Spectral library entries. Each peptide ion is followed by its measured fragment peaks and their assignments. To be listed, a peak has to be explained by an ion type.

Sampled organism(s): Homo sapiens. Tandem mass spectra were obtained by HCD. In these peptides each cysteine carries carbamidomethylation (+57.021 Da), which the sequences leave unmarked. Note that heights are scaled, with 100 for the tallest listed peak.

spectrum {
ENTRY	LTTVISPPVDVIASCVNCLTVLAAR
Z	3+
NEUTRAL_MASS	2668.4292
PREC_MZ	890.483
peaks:
185.092(8%) = int. SP
187.145(9%) = a2
201.123(9%) = int. TV
215.139(9%) = b2
246.156(21%) = y2
248.070(4%) = int. SC
275.081(5%) = int. NC
284.161(11%) = int. TTV-H2O
294.181(12%) = int. PPV
298.176(41%) = b3-H2O
302.171(8%) = int. TTV
312.156(4%) = int. PVD
317.193(33%) = y3
387.257(8%) = a4
397.244(36%) = b4-H2O
409.209(38%) = int. PPVD
415.254(31%) = b4
430.277(38%) = y4
508.276(23%) = int. PPVDV
510.331(9%) = b5-H2O
528.340(15%) = b5
529.345(27%) = y5
597.358(11%) = b6-H2O
615.371(9%) = b6
621.360(24%) = int. PPVDVI
630.393(39%) = y6
743.476(23%) = y7
903.511(27%) = y8
1017.551(100%) = y9
1019.043(7%) = y19-H2O++
1023.570(16%) = b10
1028.042(54%) = y19++
1116.618(46%) = y10
1122.645(17%) = b11
1276.647(32%) = y11
1363.680(56%) = y12
1434.716(48%) = y13
1547.795(14%) = y14
1548.805(17%) = y14 M+1
1761.887(4%) = y16
1958.020(5%) = y18
}
P(correct): 99%

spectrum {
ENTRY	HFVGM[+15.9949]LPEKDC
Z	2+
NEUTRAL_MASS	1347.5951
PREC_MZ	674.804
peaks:
110.071(59%) = imm H
120.081(7%) = imm F
179.048(11%) = y1
199.107(9%) = int. PE-CO
205.063(4%) = int. GM[+15.9949]
216.133(4%) = int. KD-CO
227.102(23%) = int. PE
244.129(8%) = int. KD
257.139(82%) = a2
276.064(5%) = y2-H2O
285.134(100%) = b2
294.075(20%) = y2
304.132(7%) = int. VGM[+15.9949]
337.187(6%) = int. PEK-H2O
340.186(4%) = int. LPE
355.197(37%) = int. PEK
366.192(44%) = b3-H2O
384.202(18%) = b3
422.170(32%) = y3
441.225(8%) = b4
470.224(27%) = int. PEKD
524.260(10%) = b5-CH4SO
551.212(7%) = y4
585.780(5%) = b10++
588.259(18%) = b5
630.249(4%) = y5-H2O
637.346(15%) = b6-CH4SO
642.802(5%) = prec-CH4SO++
648.265(78%) = y5
701.343(19%) = b6
761.348(11%) = y6
863.442(6%) = b8-CH4SO
901.402(9%) = y8-CH4SO
965.407(9%) = y8
1000.474(15%) = y9-CH4SO
1064.474(13%) = y9
1147.542(9%) = y10-CH4SO
}
P(correct): 99%

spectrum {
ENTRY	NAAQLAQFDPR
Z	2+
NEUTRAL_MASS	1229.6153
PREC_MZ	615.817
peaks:
115.087(1%) = int. AA-CO
143.082(1%) = int. AA
158.093(13%) = a2
169.062(5%) = b2-NH3
175.120(15%) = y1
186.088(20%) = b2
200.104(6%) = int. AQ
229.132(2%) = a3
239.115(2%) = b3-H2O
240.099(6%) = b3-NH3
254.164(4%) = y2-H2O
255.146(5%) = y2-NH3
257.126(11%) = b3
271.142(2%) = int. AAQ
272.173(100%) = y2
313.189(8%) = int. AQL
368.158(1%) = b4-NH3
385.185(3%) = b4
481.242(2%) = b5-NH3
498.271(2%) = b5
569.313(1%) = b6
662.327(3%) = y5
733.367(9%) = y6
846.453(8%) = y7
957.492(1%) = y8-NH3
974.512(4%) = y8
1045.548(2%) = y9
}
P(correct): 99%

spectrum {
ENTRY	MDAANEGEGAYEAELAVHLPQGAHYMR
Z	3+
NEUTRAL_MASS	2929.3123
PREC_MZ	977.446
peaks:
219.080(6%) = a2
244.092(11%) = int. NE
247.074(31%) = b2
258.108(7%) = int. DAA
301.113(6%) = int. NEG
318.111(43%) = b3
361.154(5%) = a4
372.150(6%) = int. DAAN
386.165(5%) = int. AANE
389.150(7%) = b4
486.164(13%) = b5-NH3
605.300(3%) = y10++
606.283(6%) = y4
615.210(9%) = b6-NH3
632.238(9%) = b6
734.341(7%) = y6
801.273(3%) = b8-NH3
846.935(11%) = y15++
911.462(8%) = y16++
959.450(100%) = y8
992.990(15%) = y17++
993.484(21%) = y17++ M+1
1028.501(7%) = y18++
1048.508(6%) = y19-NH3++
1057.020(43%) = y19++
1072.533(23%) = y9
1113.036(3%) = y20-NH3++
1121.539(14%) = y20++
1141.545(6%) = y21-NH3++
1150.050(50%) = y21++
1205.561(8%) = y22-H2O++
1209.590(34%) = y10
1214.578(13%) = y22++
1215.069(22%) = y22++ M+1
1271.597(22%) = y23++
1307.113(7%) = y24++
1308.656(15%) = y11
1342.640(3%) = y25++
1379.698(12%) = y12
1492.784(6%) = y13
}
P(correct): 99%

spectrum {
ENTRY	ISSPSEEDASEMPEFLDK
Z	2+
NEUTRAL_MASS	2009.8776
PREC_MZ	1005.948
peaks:
147.113(17%) = y1
157.097(10%) = int. SP-CO
183.113(10%) = b2-H2O
185.092(12%) = int. SP
201.124(4%) = b2
217.081(5%) = int. SE
227.102(10%) = int. PE
262.140(24%) = y2
270.145(12%) = b3-H2O
296.124(11%) = int. PSE-H2O
314.135(15%) = int. PSE
346.124(9%) = int. SEE
374.171(9%) = int. PEF
375.223(27%) = y3
443.177(20%) = int. PSEE
522.290(24%) = y4
558.204(22%) = int. PSEED
602.279(9%) = int. PEFLD
629.241(4%) = int. PSEEDA
651.333(5%) = y5
748.388(100%) = y6
845.340(5%) = b8
853.369(9%) = y15-H2O++
862.371(56%) = y15++
879.428(38%) = y7
896.880(16%) = y16-H2O++
905.889(13%) = y16++
906.393(20%) = y16++ M+1
1008.473(17%) = y8
1095.499(38%) = y9
1166.536(26%) = y10
1281.569(37%) = y11
1393.592(4%) = y12-NH3
1410.618(21%) = y12
1539.666(10%) = y13
1626.681(15%) = y14
1723.725(13%) = y15
}
P(correct): 99%

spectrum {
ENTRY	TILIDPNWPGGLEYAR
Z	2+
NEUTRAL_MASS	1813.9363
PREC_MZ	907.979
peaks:
159.092(4%) = imm W
171.113(4%) = int. GL
175.119(13%) = y1
187.144(40%) = a2
199.181(13%) = int. IL-CO
212.103(13%) = int. PN
215.139(67%) = b2
227.175(6%) = int. IL
328.223(48%) = b3
342.203(24%) = int. LID
556.339(4%) = b5
630.317(19%) = y11++
708.361(4%) = y6
765.383(5%) = y7
862.440(68%) = y8
1048.514(15%) = y9
1242.582(5%) = y11-NH3
1259.618(100%) = y11
1374.647(20%) = y12
1375.652(23%) = y12 M+1
1600.830(5%) = y14
}
P(correct): 99%